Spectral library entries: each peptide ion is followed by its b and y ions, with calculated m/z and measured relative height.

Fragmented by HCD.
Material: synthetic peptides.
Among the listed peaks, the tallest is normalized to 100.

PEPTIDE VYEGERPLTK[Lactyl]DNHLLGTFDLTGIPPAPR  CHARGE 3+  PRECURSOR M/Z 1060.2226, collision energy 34
1837.94:3 [b15] 1704.94:2 [y16] 1611.78:7 [b13] 1567.88:19 [y15] 1474.72:57 [b12] 1454.80:82 [y14]
1360.67:44 [b11] 1341.72:95 [y13] 1321.68:5 [b23^2] 1284.69:21 [y12] 1265.13:6 [b22^2] 1245.65:9 [b10]
1223.16:2 [y22^2] 1186.10:2 [b20^2] 1183.65:26 [y11] 1129.56:18 [b19^2] 1045.53:7 [b9] 1036.58:24 [y10]
998.51:3 [b17^2] 947.99:8 [b16^2] 944.48:8 [b8] 921.55:41 [y9] 919.48:15 [b15^2] 862.93:37 [b14^2]
831.40:2 [b7] 808.47:21 [y8] 806.39:79 [b13^2] 737.86:3 [b12^2] 734.35:20 [b6] 707.42:19 [y7]
650.40:6 [y6] 578.25:2 [b5] 537.31:100 [y5] 440.26:7 [y4] 392.18:2 [b3] 272.17:11 [y2]
263.14:11 [b2] 175.12:8 [y1]

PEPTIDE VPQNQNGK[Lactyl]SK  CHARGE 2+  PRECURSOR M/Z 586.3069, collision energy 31
1072.54:6 [y9] 1025.50:1 [b9] 975.49:12 [y8] 938.47:1 [b8] 847.43:19 [y7] 738.35:1 [b7]
733.38:3 [y6] 681.33:1 [b6] 605.33:4 [y5] 567.29:1 [b5] 536.77:100 [y9^2] 513.25:2 [b9^2]
491.28:3 [y4] 488.25:3 [y8^2] 439.23:1 [b4] 434.26:3 [y3] 367.20:1 [y6^2] 325.19:3 [b3]
234.14:11 [y2] 197.13:7 [b2] 147.11:7 [y1]

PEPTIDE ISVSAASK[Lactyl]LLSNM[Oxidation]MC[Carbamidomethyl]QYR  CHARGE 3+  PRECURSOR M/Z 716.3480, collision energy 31
1105.42:3 [y8] 929.53:2 [b9] 904.35:8 [y6] 816.45:3 [b8] 761.39:12 [b14^2] 565.33:2 [b11^2]
529.30:10 [b6] 509.70:5 [y7^2] 466.24:28 [y3] 465.27:7 [b9^2] 387.22:20 [b4] 338.18:39 [y2]
201.12:98 [b2] 175.12:100 [y1]